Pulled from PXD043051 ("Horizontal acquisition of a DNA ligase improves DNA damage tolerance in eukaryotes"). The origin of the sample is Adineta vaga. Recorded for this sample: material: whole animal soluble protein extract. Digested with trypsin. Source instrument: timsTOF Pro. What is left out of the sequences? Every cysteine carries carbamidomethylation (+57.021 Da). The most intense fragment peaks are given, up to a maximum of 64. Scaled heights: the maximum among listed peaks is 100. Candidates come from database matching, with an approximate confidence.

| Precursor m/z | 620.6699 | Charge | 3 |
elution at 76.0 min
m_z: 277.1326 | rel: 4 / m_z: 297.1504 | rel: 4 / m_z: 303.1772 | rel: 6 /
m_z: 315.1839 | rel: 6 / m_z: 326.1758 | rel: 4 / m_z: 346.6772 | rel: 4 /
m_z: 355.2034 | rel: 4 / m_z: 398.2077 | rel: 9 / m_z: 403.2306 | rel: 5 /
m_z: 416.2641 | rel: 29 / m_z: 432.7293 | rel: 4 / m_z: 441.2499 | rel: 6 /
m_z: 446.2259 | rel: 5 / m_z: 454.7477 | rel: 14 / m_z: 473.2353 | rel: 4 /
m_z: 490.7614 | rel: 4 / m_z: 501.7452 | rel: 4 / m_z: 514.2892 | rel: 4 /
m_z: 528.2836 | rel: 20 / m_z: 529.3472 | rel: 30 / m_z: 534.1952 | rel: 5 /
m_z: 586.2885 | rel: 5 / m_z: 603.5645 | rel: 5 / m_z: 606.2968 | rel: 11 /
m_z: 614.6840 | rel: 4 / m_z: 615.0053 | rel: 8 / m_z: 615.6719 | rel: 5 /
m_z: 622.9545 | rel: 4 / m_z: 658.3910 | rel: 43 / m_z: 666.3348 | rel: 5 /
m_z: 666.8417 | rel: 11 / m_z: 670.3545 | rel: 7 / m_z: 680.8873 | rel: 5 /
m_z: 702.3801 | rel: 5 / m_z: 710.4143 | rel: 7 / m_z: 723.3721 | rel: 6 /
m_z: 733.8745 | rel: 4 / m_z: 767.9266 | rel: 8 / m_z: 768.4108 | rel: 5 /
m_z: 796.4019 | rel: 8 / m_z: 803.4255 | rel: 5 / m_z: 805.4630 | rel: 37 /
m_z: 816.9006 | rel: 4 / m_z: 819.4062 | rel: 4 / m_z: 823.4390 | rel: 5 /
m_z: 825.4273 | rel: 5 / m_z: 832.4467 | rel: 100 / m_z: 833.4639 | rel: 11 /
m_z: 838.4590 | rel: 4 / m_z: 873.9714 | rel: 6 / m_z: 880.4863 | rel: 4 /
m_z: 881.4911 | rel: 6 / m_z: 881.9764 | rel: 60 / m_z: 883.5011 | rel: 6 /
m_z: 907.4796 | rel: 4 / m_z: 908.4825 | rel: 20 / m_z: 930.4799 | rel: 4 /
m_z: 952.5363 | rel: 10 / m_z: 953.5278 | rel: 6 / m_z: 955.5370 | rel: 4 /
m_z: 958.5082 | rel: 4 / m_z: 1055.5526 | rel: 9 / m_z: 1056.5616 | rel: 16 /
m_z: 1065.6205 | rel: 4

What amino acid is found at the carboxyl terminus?
R (arginine).

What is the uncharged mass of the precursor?
1858.988 Da [(m/z − 1.00728) × 3].

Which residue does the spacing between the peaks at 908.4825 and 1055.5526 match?
Gap: 147.0701 | Match: phenylalanine (F) | Residue mass: 147.0684

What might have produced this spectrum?
PVEDRPTLFFEIIQR (99%)

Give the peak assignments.
303.1772 y_2
326.1758 b_3
398.2077 b_7^2+
403.2306 y_6^2+
416.2641 y_3
446.2259 b_8-NH3^2+
454.7477 b_8^2+
528.2836 b_9^2+
529.3472 y_4
615.0053 precursor-NH3^3+
658.3910 y_5
666.3348 b_11^2+
710.4143 y_11^2+
767.9266 y_12^2+
805.4630 y_6
823.4390 y_13-H2O^2+
832.4467 y_13^2+
881.9764 y_14^2+
908.4825 b_8
952.5363 y_7
1055.5526 b_9
1065.6205 y_8

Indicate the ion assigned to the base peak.
The ion at m/z 832.4467 is y_13^2+, corresponding to the last 13 residues (EDRPTLFFEIIQR), charge 2+.

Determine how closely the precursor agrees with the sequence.
Taking 620.6720 as the calculated m/z, the error equals -3.4 ppm.

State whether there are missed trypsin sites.
No missed sites.

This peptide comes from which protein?
4-hydroxyphenylpyruvate dioxygenase (KXQ929_LOCUS22871, A0A819HJQ7, Adineta steineri), residues 332 to 346; number of other genes with the same peptide: 3.